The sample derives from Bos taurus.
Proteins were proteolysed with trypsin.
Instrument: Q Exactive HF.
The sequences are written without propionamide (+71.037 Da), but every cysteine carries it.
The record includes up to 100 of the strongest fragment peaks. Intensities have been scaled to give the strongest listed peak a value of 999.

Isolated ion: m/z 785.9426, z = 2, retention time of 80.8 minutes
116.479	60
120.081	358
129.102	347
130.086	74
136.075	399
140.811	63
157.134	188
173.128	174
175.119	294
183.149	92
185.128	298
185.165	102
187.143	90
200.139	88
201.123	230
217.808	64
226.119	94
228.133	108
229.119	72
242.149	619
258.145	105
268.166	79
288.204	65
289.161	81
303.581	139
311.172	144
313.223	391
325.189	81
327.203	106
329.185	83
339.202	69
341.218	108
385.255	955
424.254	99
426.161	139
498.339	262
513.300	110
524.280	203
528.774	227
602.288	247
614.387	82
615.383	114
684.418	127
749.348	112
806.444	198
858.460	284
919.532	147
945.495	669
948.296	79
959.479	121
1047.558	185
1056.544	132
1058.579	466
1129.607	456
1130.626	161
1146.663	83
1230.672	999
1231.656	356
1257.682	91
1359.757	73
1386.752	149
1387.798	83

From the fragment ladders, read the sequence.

For precursor m/z 785.9426 and charge 2+: neutral mass 1569.871 Da.

y-ion ladder, read starting at the C-terminus, from H2O plus a proton (19.018):
y1 175.119: +156.101 = R
y2 288.204: +113.085 = L/I
y3 385.255: +97.051 = P
y4 498.339: +113.084 = L/I
y5 684.418: +186.079 = W
y6 858.460: +174.042 = C(+71.04)
y7 945.495: +87.035 = S
y8 1058.579: +113.084 = L/I
y9 1129.607: +71.028 = A
y10 1230.672: +101.065 = T
y12 1386.752: +156.080 = perhaps G + V (order unknown)
How far from the last y ion to MH+? 184.13 = perhaps A + L/I (order unknown)

The b ladder begins at 1.007 (a proton) and is read from the N-terminus:
b2 185.128: +184.121 = perhaps A + L/I (order unknown)
b3 242.149: +57.021 = G
b4 341.218: +99.069 = V
b6 513.300: +172.082 = perhaps A + T (order unknown)

Combined: {184.121}GVTALSCWLPLR. These steps give only the mass of each gap. L = Leu or Ile.

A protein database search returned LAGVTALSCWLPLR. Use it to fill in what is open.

Gap 184.121 -> LA (184.121)
Peptide mass: 1569.870 Da (calculated).

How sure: near certain
Fragment matches: [(175.119, "y1"), (288.204, "y2"), (385.255, "y3"), (498.339, "y4"), (684.418, "y5"), (858.460, "y6"), (945.495, "y7"), (1058.579, "y8"), (1129.607, "y9"), (1230.672, "y10"), (1386.752, "y12"), (185.128, "b2"), (242.149, "b3"), (341.218, "b4"), (513.300, "b6"), (424.254, "b5-H2O"), (157.134, "a2"), (313.223, "a4"), (173.128, "internal VT-CO"), (201.123, "internal VT"), (228.133, "internal AGV"), (258.145, "internal GVT")]